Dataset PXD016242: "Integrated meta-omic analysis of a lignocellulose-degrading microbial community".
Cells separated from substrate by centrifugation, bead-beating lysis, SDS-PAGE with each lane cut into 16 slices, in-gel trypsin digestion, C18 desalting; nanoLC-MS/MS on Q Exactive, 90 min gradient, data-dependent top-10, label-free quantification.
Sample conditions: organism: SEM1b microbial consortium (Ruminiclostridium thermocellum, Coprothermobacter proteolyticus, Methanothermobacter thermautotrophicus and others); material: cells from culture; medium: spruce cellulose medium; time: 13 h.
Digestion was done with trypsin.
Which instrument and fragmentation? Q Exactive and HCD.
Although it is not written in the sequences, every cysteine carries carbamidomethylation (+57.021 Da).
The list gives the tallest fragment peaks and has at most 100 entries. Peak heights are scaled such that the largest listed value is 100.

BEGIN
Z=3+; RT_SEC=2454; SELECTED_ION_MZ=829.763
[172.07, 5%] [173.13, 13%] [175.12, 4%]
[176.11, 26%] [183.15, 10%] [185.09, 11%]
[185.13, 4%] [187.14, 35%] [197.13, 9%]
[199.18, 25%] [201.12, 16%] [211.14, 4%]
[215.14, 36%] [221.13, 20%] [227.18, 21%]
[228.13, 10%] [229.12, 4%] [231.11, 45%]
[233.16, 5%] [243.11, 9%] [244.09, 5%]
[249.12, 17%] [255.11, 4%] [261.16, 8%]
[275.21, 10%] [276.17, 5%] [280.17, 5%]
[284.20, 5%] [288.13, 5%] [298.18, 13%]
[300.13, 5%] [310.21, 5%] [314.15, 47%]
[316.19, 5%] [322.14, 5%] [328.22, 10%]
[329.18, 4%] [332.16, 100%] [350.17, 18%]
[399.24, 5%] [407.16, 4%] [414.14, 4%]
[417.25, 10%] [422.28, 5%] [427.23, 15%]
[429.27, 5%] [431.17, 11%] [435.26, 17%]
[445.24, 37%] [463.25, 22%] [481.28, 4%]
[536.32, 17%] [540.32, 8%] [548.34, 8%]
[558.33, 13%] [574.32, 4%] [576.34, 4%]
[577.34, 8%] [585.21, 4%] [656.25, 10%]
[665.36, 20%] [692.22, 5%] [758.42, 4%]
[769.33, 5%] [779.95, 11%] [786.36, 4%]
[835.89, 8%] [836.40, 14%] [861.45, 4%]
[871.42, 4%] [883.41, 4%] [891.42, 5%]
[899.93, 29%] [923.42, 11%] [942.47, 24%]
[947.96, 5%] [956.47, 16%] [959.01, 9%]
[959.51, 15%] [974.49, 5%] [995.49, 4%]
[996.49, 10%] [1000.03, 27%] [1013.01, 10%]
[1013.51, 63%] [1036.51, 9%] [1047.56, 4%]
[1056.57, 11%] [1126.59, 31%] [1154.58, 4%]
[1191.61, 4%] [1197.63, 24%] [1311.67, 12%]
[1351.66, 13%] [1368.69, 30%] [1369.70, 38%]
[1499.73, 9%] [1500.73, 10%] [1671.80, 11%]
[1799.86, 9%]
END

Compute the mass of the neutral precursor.
2486.267 Da, from (m/z − 1.00728) × 3.

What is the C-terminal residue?
Lysine (K)

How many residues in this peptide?
The peptide has 23 residues.

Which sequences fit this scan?
1. FTTIIIGAGNMGNALANYENFKK	high

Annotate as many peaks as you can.
332.16 (b3-H2O) | 1013.51 (y8) | 231.11 (b2-H2O) | 1369.70 (y12 13C) | 445.24 (b4-H2O) | 215.14 (int(TI)) | 187.14 (int(TI-CO)) | 1126.59 (y9) | 1368.69 (y12) | 899.93 (y17^2+) | 199.18 (int(II-CO)) | 1197.63 (y10) | 942.47 (y7) | 463.25 (b4) | 227.18 (int(II)) | 665.36 (y5) | 221.13 (a2) | 350.17 (b3) | 249.12 (b2) | 536.32 (y4) | 435.26 (a4) | 956.47 (y18^2+) | 836.40 (y15^2+ 13C) | 558.33 (b5-H2O) | 1351.66 (y12-NH3) | 298.18 (int(TTI-H2O)) | 1311.67 (y11) | 1500.73 (y13 13C) | 328.22 (int(TII)) | 275.21 (y2) | 1013.01 (y19^2+) | 1499.73 (y13) | 243.11 (int(AGN)) | 197.13 (int(TI-H2O)) | 548.34 (a5) | 835.89 (y15^2+) | 172.07 (int(GN)) | 244.09 (int(EN)) | 310.21 (int(TII-H2O)) | 947.96 (y18-NH3^2+) | 284.20 (int(IIG)) | 300.13 (int(GAGN)) | 316.19 (int(TTI)) | 429.27 (int(TTII)) | 891.42 (y17-NH3^2+) | 276.17 (int(FK)) | 422.28 (y3) | 871.42 (y16^2+) | 576.34 (b5) | 995.49 (y8-H2O) | 185.13 (int(AL)) | 407.16 (int(NYE))

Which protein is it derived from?
Redox-sensing transcriptional repressor Rex (rex, L7VRI1, Thermoclostridium stercorarium), residues 77 to 99.

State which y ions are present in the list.
y2, y3, y4, y5, y7, y8, y9, y10, y11, y12, y13, y15, y16, y17, y18 and y19.